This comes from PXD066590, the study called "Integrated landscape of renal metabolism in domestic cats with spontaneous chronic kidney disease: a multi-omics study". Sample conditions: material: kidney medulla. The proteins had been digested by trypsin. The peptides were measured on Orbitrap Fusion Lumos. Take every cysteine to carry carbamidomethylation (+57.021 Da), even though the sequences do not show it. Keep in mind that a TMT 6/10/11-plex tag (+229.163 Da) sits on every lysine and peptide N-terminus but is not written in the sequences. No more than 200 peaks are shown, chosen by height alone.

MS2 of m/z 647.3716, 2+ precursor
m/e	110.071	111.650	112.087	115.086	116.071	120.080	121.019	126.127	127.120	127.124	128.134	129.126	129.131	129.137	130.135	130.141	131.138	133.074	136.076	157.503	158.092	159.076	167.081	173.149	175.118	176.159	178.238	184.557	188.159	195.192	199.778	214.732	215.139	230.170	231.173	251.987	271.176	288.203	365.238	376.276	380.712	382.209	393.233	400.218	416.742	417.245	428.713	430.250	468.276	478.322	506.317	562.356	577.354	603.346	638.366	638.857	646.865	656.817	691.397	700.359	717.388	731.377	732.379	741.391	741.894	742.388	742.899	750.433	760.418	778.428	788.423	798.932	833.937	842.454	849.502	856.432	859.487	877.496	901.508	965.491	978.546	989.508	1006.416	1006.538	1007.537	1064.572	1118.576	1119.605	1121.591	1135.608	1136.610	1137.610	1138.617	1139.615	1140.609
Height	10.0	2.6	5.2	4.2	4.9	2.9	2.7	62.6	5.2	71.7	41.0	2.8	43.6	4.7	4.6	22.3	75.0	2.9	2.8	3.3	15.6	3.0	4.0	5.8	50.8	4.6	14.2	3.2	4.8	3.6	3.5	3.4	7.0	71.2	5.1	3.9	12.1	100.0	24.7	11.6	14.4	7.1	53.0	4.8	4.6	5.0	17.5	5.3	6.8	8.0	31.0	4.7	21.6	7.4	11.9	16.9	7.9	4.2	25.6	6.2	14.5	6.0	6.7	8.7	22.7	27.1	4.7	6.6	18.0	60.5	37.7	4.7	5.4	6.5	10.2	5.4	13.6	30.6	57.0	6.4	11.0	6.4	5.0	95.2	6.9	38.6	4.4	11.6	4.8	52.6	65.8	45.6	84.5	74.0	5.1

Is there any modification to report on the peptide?
Negative.

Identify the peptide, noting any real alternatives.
{"YIANSVELR": "near certain"}

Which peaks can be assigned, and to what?
immonium R-NH3 = 112.087 | tag reporter = 126.127 | tag reporter = 127.120 | tag reporter = 127.124 | tag reporter = 128.134 | tag reporter = 129.126 | tag reporter = 129.131 | tag reporter = 129.137 | tag reporter = 130.135 | tag reporter = 130.141 | tag reporter = 131.138 | immonium Y = 136.076 | y_1-NH3 = 158.092 | y_1 = 175.118 | intact tag = 230.170 | intact tag M+1 = 231.173 | y_2-NH3 = 271.176 | y_2 = 288.203 | a_1 = 365.238 | b_1 = 393.233 | y_3-NH3 = 400.218 | y_3 = 417.245 | a_2 = 478.322 | b_2 = 506.317 | b_3 = 577.354 | y_5 = 603.346 | p-H2O++ = 638.366 | p-NH3++ = 638.857 | b_4 = 691.397 | y_6-NH3 = 700.359 | y_6 = 717.388 | a_5 = 750.433 | b_5-H2O = 760.418 | b_5 = 778.428 | y_7 = 788.423 | a_6 = 849.502 | b_6-H2O = 859.487 | b_6 = 877.496 | y_8 = 901.508 | a_7 = 978.546 | b_7-NH3 = 989.508 | b_7 = 1006.538 | b_7 M+1 = 1007.537

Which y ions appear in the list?
y1, y2, y3, y5, y6, y7 and y8.

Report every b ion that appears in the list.
b1, b2, b3, b4, b5, b6 and b7.

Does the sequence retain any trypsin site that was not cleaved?
Zero.